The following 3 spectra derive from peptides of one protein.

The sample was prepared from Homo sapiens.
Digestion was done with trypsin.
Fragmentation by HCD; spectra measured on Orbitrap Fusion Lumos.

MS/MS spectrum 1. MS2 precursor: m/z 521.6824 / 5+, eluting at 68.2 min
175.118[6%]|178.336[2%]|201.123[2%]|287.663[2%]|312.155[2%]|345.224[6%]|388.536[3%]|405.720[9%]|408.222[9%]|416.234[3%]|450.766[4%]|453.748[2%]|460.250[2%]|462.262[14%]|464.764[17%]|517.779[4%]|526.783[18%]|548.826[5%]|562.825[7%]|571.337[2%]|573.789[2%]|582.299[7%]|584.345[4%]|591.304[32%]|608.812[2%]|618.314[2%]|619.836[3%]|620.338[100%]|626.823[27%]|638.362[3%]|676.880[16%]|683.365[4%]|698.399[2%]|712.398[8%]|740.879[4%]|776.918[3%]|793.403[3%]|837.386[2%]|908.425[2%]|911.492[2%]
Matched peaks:
- y1, 175.118
- y3, 345.224
- y4, 460.250
- y7^2, 405.720
- y8^2, 462.262
- y9^2, 526.783
- y10^2, 591.304
- y11^2, 626.823
- y12^2, 683.365
- y13^2, 740.879
- b2, 416.234
- b5^2, 408.222
- b6^2, 464.764
- b8^2, 562.825
- b9^2, 620.338
- b10^2, 676.880
- b11^2, 712.398
- b12^2, 776.918
- y7-NH3, 793.403
- y8-NH3^2, 453.748
- y9-H2O^2, 517.779
- y10-H2O^2, 582.299
- y11-NH3^2, 618.314
- b6-NH3, 911.492
- PVD internal, 312.155
Call: [TMT6plex]-DAWGRLPVDLAEELGHRDVAR (confidence 99%)

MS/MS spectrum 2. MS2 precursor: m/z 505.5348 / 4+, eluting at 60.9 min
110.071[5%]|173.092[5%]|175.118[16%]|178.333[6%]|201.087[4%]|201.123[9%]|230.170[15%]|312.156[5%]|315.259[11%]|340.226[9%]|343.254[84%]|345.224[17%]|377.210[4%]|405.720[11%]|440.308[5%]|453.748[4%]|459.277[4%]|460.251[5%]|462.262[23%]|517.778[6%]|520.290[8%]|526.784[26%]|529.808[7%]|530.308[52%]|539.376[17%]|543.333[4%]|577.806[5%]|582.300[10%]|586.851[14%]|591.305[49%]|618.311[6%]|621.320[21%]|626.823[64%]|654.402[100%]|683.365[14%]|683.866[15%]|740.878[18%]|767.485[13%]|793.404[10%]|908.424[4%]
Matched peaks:
- y1, 175.118
- y3, 345.224
- y4, 460.251
- y6^2, 377.210
- y7^2, 405.720
- y8^2, 462.262
- y9^2, 526.784
- y10^2, 591.305
- y11^2, 626.823
- y12^2, 683.365
- y13^2, 740.878
- b1, 343.254
- b2, 440.308
- b3, 539.376
- b4, 654.402
- b5, 767.485
- y7-NH3, 793.404
- y8-NH3^2, 453.748
- y9-H2O^2, 517.778
- y10-H2O^2, 582.300
- y11-NH3^2, 618.311
- a1, 315.259
- AE-CO internal, 173.092
- AE internal, 201.087
- PVD internal, 312.156
- immonium H, 110.071
- whole tag, 230.170
- y12^2 iso1, 683.866
Call: [TMT6plex]-LPVDLAEELGHRDVAR (confidence 99%)

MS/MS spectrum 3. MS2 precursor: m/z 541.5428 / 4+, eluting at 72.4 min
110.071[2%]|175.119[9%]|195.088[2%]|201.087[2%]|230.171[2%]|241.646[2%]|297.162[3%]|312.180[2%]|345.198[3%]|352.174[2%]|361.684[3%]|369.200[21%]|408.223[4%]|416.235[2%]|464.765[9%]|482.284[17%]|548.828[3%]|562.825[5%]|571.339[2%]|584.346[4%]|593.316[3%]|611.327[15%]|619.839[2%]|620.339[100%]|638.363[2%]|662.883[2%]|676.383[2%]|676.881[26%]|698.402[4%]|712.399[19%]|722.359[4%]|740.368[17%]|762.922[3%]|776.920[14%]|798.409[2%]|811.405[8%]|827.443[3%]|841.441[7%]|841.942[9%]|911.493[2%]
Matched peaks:
- y1, 175.119
- y2, 312.180
- y3, 369.200
- y4, 482.284
- y4^2, 241.646
- y5, 611.327
- y6, 740.368
- y7, 811.405
- b1, 345.198
- b2, 416.235
- b5^2, 408.223
- b6^2, 464.765
- b8^2, 562.825
- b9^2, 620.339
- b10^2, 676.881
- b11^2, 712.399
- b12^2, 776.920
- b13^2, 841.441
- y3-NH3, 352.174
- y5-H2O, 593.316
- y5-H2O^2, 297.162
- y6-H2O, 722.359
- y6-H2O^2, 361.684
- b5-NH3, 798.409
- b6-NH3, 911.493
- GH internal, 195.088
- AE internal, 201.087
- immonium H, 110.071
- whole tag, 230.171
- b13^2 iso1, 841.942
Call: [TMT6plex]-DAWGRLPVDLAEELGHR (confidence 99%)

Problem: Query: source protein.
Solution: Cyclin-dependent kinase inhibitor 2A (CDKN2A, P42771).

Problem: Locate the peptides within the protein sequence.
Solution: DAWGRLPVDLAEELGHR (108-124), DAWGRLPVDLAEELGHRDVAR (108-128), LPVDLAEELGHRDVAR (113-128).

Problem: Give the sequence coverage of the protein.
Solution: 21 of 156 amino acid residues (13%).